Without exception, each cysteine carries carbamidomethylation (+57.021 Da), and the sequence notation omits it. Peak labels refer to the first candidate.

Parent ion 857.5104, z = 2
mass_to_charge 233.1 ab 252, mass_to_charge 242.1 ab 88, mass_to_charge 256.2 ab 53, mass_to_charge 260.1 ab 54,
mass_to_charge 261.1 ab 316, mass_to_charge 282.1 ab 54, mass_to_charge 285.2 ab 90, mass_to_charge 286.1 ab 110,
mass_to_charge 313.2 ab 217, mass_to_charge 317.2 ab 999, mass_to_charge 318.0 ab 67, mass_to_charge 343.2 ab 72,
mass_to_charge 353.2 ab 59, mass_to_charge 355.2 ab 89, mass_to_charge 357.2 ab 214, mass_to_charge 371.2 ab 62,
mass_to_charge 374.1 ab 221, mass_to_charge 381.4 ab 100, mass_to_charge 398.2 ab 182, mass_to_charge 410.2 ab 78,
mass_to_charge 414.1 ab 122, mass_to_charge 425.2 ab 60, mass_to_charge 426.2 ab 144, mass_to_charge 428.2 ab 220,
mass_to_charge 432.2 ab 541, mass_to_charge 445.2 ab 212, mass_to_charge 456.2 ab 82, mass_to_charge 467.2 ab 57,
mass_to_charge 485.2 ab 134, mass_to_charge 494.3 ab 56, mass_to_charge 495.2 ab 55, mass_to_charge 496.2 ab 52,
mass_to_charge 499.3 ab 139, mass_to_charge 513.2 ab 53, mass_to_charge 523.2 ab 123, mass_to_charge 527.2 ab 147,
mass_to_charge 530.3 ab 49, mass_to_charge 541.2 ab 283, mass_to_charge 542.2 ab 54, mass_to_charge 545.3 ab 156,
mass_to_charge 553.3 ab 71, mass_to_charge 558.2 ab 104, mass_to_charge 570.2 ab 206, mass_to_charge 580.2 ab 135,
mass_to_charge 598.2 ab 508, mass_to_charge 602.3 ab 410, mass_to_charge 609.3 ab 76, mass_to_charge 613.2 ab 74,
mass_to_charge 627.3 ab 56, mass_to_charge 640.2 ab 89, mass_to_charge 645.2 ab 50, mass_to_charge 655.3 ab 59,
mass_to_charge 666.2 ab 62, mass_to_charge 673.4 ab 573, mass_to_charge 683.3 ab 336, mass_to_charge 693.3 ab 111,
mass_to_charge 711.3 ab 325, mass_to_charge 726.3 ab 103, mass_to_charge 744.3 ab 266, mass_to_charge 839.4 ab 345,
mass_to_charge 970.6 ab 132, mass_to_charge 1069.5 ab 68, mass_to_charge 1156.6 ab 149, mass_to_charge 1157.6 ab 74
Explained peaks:
m/z 260.1: y2 +IK
m/z 317.2: y3 +G
m/z 432.2: y4 +D
m/z 545.3: y5 +L
m/z 602.3: y6 +G
m/z 673.4: y7 +A
m/z 1069.5: y11
m/z 1156.6: y12 +S
m/z 261.1: b2 +PY
m/z 374.1: b3 +L
m/z 445.2: b4 +A
m/z 558.2: b5 +L
m/z 645.2: b6 +S
m/z 242.1: y2-H2O
m/z 414.1: y4-H2O
m/z 527.2: y5-H2O
m/z 655.3: y7-H2O
m/z 428.2: b4-NH3
m/z 541.2: b5-NH3
m/z 627.3: b6-H2O
m/z 839.4: b8-H2O
m/z 233.1: a2
m/z 530.3: a5
m/z 726.3: b7-H2O or y8-H2O
m/z 744.3: b7 or y8
m/z 970.6: y10 or b9
m/z 542.2: b5-NH3 13C
m/z 1157.6: y12 13C
Call: PYLALSVLLAAGLDGIK
Certainty: secure, 99%
Could also be: nothing close
PTMs: none
Molecular formula: C81H136N18O22
Monoisotopic mass: 1713.0077 Da
Error: -0.8 ppm
Intensity explained: 58%
Cleavages seen: 11 of 16
Protein's organism: Bacillus subtilis

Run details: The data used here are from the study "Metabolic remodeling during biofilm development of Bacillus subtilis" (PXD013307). Material from Bacillus subtilis subsp. subtilis NCIB 3610 = ATCC 6051 = DSM 10 was analysed. Recorded for this sample: strain: NCIB 3610; material: pellicle biofilm cells; time: 32 h. The proteins underwent trypsin digestion. Fragmentation was carried out by HCD. Expect fragment mass errors of up to 0.5 m/z.